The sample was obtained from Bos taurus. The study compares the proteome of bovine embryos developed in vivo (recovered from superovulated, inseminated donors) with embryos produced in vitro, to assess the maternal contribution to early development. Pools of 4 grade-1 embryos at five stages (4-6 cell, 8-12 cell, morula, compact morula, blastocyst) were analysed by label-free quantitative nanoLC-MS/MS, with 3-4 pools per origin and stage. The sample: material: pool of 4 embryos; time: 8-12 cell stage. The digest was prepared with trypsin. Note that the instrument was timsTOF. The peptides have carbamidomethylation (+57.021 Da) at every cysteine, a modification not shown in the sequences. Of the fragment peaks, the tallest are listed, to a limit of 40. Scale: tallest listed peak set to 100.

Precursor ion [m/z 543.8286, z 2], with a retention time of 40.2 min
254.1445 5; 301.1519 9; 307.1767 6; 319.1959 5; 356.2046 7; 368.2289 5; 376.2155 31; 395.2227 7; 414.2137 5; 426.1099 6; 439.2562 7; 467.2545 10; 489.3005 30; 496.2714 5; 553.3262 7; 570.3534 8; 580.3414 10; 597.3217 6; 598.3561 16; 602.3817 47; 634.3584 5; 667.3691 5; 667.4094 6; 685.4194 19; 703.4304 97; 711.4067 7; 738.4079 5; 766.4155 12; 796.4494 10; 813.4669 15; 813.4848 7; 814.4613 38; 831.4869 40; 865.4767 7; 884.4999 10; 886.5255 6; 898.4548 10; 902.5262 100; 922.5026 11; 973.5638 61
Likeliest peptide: IAAQTLLGTAK, probability 0.99
PTMs: none
Formula: C48H87N13O15
Explained intensity: 73%
Backbone bonds with an ion: 8 of 10
Source protein: Pyrroline-5-carboxylate reductase 3 (PYCR3, Q58D08)
Residues: 210-220
Taxon: Bos taurus
Neutral mass: 1085.643 Da
Fragment matches:
254.1445 5 = ?; 301.1519 9 = ?; 307.1767 6 = ?; 319.1959 5 = y3; 356.2046 7 = ?; 368.2289 5 = ?; 376.2155 31 = y4; 395.2227 7 = ?; 414.2137 5 = ?; 426.1099 6 = ?; 439.2562 7 = ?; 467.2545 10 = b5-H2O; 489.3005 30 = y5; 496.2714 5 = ?; 553.3262 7 = ?; 570.3534 8 = ?; 580.3414 10 = b6-H2O; 597.3217 6 = ?; 598.3561 16 = b6; 602.3817 47 = y6; 634.3584 5 = ?; 667.3691 5 = ?; 667.4094 6 = ?; 685.4194 19 = y7-H2O; 703.4304 97 = y7; 711.4067 7 = ?; 738.4079 5 = ?; 766.4155 12 = ?; 796.4494 10 = ?; 813.4669 15 = ?; 813.4848 7 = y8-H2O; 814.4613 38 = y8-NH3; 831.4869 40 = y8; 865.4767 7 = ?; 884.4999 10 = ?; 886.5255 6 = ?; 898.4548 10 = ?; 902.5262 100 = y9; 922.5026 11 = ?; 973.5638 61 = y10